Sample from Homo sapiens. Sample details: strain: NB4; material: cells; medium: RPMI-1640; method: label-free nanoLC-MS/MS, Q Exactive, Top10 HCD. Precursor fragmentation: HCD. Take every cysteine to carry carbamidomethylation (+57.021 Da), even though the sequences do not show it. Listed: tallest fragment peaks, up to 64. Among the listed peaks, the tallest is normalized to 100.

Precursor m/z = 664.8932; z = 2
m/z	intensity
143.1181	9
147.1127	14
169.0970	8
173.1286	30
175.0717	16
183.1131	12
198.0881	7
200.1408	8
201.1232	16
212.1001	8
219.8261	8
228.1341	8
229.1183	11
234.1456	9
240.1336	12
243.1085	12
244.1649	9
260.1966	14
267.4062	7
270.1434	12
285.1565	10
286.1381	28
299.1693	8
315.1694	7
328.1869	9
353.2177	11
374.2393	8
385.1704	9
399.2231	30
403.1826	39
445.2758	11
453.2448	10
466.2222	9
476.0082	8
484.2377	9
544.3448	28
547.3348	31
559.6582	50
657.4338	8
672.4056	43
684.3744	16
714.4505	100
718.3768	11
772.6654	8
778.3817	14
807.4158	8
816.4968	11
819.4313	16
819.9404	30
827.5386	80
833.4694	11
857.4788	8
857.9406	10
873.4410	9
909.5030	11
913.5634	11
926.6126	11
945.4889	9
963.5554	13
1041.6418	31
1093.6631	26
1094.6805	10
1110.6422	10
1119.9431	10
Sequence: SSIDVLGIVANLK
P(correct): 99%
Modifications: none
Formula: C59H105N15O19
Monoisotopic mass: 1327.7711 Da
Precursor mass error: +0.5 ppm
Taxon: Homo sapiens
Stretches of unproven order: none
Marked peaks:
m/z 147.11: y1
m/z 175.07: b2
m/z 260.20: y2
m/z 270.14: b3-H2O
m/z 285.16: internal VAN
m/z 299.17: internal ANL
m/z 328.19: internal IDV
m/z 374.24: y3
m/z 385.17: b4-H2O
m/z 403.18: b4
m/z 445.28: y4
m/z 484.24: b5-H2O
m/z 544.34: y5
m/z 657.43: y6
m/z 714.45: y7
m/z 827.54: y8
m/z 926.61: y9
m/z 1041.64: y10